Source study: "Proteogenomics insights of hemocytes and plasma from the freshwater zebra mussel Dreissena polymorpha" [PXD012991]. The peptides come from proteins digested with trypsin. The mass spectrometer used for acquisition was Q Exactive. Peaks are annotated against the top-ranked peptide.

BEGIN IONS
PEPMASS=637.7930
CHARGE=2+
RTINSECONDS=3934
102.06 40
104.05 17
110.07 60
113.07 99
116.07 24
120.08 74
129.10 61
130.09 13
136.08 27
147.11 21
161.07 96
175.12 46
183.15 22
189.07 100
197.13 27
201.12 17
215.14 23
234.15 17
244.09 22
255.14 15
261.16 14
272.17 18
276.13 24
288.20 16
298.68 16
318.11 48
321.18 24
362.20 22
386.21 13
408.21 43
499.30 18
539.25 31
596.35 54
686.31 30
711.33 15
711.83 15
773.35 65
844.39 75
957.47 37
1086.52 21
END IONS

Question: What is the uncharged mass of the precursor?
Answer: 1273.571 Da; that is (m/z − 1.00728) times 2.

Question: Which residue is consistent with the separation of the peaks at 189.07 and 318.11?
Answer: The match is glutamate (E): gap 129.04, residue mass 129.04.

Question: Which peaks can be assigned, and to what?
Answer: [(147.11, "y1 +K"), (234.15, "y2 +S"), (321.18, "y3 +S"), (408.21, "y4 +S"), (539.25, "y5 +M"), (686.31, "y6 +F"), (773.35, "y7 +S"), (844.39, "y8 +A"), (957.47, "y9 +L"), (1086.52, "y10 +E"), (189.07, "b2 +GM"), (318.11, "b3 +E"), (129.10, "y1-H2O"), (130.09, "y1-NH3"), (161.07, "a2"), (102.06, "immonium E"), (104.05, "immonium M"), (120.08, "immonium F")]

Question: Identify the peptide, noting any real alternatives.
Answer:
- GMELASFMSSSK: 0.99

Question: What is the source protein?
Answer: alanine transaminase (DPMN_092291, A0A9D4R0U8), residues 314 to 325.